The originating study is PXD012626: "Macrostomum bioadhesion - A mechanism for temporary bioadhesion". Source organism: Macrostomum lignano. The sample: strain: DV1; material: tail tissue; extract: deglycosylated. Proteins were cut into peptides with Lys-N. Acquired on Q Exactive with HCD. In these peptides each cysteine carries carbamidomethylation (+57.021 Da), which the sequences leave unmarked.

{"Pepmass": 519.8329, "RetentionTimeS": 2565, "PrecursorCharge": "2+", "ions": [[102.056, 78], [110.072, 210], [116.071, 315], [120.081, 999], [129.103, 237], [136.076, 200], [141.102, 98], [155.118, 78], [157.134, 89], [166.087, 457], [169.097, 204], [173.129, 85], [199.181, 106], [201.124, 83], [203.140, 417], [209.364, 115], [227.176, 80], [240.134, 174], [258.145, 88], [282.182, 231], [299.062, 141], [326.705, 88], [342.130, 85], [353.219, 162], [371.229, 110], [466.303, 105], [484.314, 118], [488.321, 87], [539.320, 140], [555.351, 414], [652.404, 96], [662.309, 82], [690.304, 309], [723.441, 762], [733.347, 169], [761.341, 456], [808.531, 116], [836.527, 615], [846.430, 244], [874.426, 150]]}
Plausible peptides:
1. KEIIAPALLA (99%)
PTMs: none
Elemental formula: C49H87N11O13
Calculated mass: 1037.6485 Da
Error: +2.7 ppm
Intensity explained: 41%
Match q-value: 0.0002
Neutral mass: 1037.651 Da
Order not fixed by the main ion series: K1-E2, L9-A10
Ions assigned:
m/z 102.056: imm. E
m/z 203.140: y2
m/z 240.134: b2-H2O
m/z 258.145: b2
m/z 282.182: internal-IAP
m/z 326.705: b6 2+
m/z 353.219: b3-H2O
m/z 371.229: b3
m/z 466.303: b4-H2O
m/z 484.314: b4
m/z 555.351: b5
m/z 652.404: b6
m/z 723.441: b7
m/z 808.531: a8
m/z 836.527: b8